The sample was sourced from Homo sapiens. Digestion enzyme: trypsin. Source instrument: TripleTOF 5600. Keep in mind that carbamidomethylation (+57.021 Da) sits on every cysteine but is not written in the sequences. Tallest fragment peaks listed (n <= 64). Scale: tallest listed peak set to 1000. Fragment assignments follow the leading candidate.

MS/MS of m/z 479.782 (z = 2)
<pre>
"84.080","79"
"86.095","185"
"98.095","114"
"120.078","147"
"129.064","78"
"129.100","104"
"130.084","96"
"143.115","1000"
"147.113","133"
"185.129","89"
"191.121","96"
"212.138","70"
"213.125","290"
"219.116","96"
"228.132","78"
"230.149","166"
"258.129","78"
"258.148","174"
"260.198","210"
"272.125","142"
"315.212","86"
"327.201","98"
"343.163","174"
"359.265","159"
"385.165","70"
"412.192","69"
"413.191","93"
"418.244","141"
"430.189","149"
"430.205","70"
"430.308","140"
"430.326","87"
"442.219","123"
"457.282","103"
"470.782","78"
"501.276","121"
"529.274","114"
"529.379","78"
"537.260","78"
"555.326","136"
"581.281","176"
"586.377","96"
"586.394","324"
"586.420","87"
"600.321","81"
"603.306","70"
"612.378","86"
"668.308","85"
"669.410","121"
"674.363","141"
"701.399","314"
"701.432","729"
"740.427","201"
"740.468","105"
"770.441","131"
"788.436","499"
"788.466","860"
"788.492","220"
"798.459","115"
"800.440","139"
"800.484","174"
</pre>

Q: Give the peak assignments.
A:
701.432 → y6
586.394 → y5
260.198 → y2
86.095 → L/I immonium
258.148 → b2
230.149 → a2
147.113 → y1
501.276 → b4
130.084 → y1-NH3
84.080 → K-NH3 immonium
470.782 → prec-H2O^2

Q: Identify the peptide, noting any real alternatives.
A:
1. KEDKTPIK - 95%